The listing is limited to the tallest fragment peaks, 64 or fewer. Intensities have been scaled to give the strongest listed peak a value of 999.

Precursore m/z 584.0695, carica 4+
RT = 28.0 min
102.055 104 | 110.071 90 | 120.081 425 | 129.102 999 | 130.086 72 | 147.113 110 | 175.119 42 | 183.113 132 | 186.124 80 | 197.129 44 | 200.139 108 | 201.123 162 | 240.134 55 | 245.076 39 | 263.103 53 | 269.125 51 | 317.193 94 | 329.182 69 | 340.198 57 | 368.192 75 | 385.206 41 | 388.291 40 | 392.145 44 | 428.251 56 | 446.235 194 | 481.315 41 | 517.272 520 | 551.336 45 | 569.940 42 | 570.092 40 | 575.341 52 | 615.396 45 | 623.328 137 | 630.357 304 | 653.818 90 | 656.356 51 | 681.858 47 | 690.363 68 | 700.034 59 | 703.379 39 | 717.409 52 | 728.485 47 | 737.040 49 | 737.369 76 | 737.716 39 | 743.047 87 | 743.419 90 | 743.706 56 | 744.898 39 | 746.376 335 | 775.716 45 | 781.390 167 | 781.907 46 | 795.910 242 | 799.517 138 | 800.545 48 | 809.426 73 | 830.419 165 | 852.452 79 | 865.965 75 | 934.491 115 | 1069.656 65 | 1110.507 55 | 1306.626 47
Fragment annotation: imm E = 102.055, imm H = 110.071, y1 = 175.119, b4-NH3++ = 183.113, b2 = 186.124, y3 = 317.193, internal-IAEA = 385.206, y4 = 446.235, b5 = 481.315, y5 = 517.272, y6 = 630.357, b14++ = 681.858, b15-H2O++ = 737.369, b15++ = 746.376, b16++ = 795.910, b17++ = 852.452
Top hit: GKPVVLAASTHDGEEVLIAEAAR
Certainty: highly likely, 90%
Alternatives: nothing close
Precursor mass error: +4.4 ppm | Backbone bonds with an ion: 10 of 22 | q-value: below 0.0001 | Measured neutral mass: 2332.249 Da | Stretches of unproven order: G1-K2, P3-V5, L6-E14

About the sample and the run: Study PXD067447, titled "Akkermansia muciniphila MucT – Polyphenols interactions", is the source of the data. Species of origin: Akkermansia muciniphila ATCC BAA-835. Recorded for this sample: strain: MucT (ATCC BAA-835); material: cells; medium: basal medium; treatment: vehicle control; time: 21 h. Digestion enzyme: trypsin. Setup: Orbitrap Exploris 480, HCD.